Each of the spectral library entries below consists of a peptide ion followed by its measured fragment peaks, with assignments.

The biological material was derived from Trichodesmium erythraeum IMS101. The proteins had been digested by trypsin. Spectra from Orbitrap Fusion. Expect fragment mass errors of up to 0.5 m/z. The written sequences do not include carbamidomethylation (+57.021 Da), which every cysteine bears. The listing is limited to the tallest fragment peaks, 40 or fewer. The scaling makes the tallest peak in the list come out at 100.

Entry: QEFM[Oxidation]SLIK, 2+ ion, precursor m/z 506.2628
129.14 66 y1-H2O
130.20 75
136.07 40
147.08 100 y1
175.11 47
187.12 40
195.08 30
213.16 38
240.08 30 b2-H2O
260.22 66 y2
301.05 42
388.18 35 b3-NH3
438.19 30
442.25 29 y4-H2O or y7^2
443.18 28
460.31 80 y4
461.26 33 y4+i
465.24 54
465.74 49
497.29 41 precursor-H2O^2
543.30 46
585.27 30
603.26 47
604.16 41
607.35 74 y5
608.36 28 y5+i
616.29 58
621.25 80 b5-H2O
622.20 34 b5-H2O+i
680.36 34
684.36 33
690.38 58
691.31 35
723.33 41
734.34 51 b6-H2O
754.40 47 y6
755.40 30 y6+i
794.38 79
865.41 31 b7
875.42 47
Match confidence: 0.99

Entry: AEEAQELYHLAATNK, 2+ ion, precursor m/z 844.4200
173.10 48 a2
201.07 53 b2
244.13 24 y2-NH3
261.04 32 y2
330.13 64 b3
362.28 33 y3
433.23 42 y4
440.11 27
460.22 27
504.20 56 y5
505.21 38
556.22 26
617.39 25 y6
674.34 28
705.12 30
719.28 34
732.69 81
748.27 88
751.42 42
754.39 45 y7
755.31 31
757.48 49
768.53 23
768.91 29
782.44 63
783.72 35
793.23 100
811.82 36
839.00 44
849.80 58
861.03 66
917.46 41 y8
918.38 26 y8+i
935.97 96
956.15 25
995.46 38
999.34 63
1159.61 29 y10
1213.61 31
1214.56 24
Match confidence: 0.99

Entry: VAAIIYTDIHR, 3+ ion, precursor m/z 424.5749
136.12 27 imm(Y)
143.12 32 a2
157.18 35
158.13 6
171.16 30 b2
175.12 31 y1
185.15 14
199.24 14
211.12 4
227.24 4
242.16 15 b3
249.15 11
252.14 7
256.09 13
277.18 6
295.15 10 y2-NH3
298.17 4
312.20 16 y2
327.23 4 a4
355.18 6 b4
402.76 5 y6^2
408.26 6 y3-NH3
450.21 4
540.25 26 y4
541.23 9 y4+i
624.33 5 y5-NH3
641.34 53 y5
642.33 22 y5+i
643.34 4
744.30 4
786.38 13 y6-H2O
787.42 13 y6-NH3
788.42 4 y6-NH3+i
804.39 100 y6
805.43 63 y6+i
806.37 11
900.44 6 y7-NH3
917.46 42 y7
918.47 31 y7+i
919.45 7
Match confidence: 0.99